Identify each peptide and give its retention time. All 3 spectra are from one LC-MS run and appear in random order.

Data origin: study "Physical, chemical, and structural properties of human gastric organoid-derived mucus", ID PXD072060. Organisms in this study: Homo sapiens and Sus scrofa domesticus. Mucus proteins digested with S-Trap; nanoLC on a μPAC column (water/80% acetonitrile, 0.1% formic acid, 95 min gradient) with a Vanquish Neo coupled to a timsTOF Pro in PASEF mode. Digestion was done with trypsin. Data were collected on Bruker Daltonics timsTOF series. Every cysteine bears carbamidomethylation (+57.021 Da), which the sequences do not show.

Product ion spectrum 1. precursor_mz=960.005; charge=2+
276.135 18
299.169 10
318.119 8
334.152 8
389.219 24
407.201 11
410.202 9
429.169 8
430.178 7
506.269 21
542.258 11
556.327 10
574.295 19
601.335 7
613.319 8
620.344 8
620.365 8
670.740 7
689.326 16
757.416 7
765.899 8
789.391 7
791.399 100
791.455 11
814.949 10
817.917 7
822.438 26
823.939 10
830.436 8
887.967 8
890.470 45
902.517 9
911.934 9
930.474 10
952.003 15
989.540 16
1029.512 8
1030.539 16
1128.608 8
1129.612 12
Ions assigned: 276.14 -> b2, 389.22 -> b3, 407.20 -> y3, 506.27 -> y4, 574.30 -> b5, 601.34 -> y5-H2O, 689.33 -> b6, 765.90 -> y14^2, 791.40 -> y7, 822.44 -> y15^2, 890.47 -> y8, 930.47 -> b8, 989.54 -> y9, 1128.61 -> b10
Top candidate: FQINADQLVVGDLVEMK (almost certain)
Recorded at 61.3 min

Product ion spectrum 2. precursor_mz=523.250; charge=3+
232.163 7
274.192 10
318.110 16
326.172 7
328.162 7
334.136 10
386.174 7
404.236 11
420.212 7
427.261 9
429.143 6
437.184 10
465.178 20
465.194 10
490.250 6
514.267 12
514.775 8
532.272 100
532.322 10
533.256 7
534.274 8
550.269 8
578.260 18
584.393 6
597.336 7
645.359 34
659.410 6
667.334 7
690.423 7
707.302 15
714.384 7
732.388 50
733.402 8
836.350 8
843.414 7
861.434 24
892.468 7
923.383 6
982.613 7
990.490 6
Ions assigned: 274.19 -> y2, 318.11 -> b3, 437.18 -> a4, 465.18 -> b4, 514.27 -> y4-H2O, 532.27 -> y4, 550.27 -> a5, 578.26 -> b5, 645.36 -> y5, 707.30 -> b6, 714.38 -> y6-H2O, 732.39 -> y6, 836.35 -> b7, 843.41 -> y7-H2O, 861.43 -> y7, 923.38 -> b8, 990.49 -> y8
Top candidate: MADFLEESIEEVR (almost certain)
Recorded at 50.7 min

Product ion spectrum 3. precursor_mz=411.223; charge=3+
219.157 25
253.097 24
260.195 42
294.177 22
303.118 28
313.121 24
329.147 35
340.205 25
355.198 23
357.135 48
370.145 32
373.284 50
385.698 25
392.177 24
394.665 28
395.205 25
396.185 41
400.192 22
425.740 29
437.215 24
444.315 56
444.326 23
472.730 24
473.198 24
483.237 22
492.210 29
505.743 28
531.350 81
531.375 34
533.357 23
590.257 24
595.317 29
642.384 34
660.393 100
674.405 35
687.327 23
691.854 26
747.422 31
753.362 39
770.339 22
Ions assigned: 260.20 -> y2, 373.28 -> y3, 396.19 -> b5-H2O, 444.32 -> y4, 531.35 -> y5, 642.38 -> y6-H2O, 660.39 -> y6, 747.42 -> y7, 770.34 -> b9-H2O
Top candidate: AVAGDASESALLK (almost certain)
Recorded at 23.7 min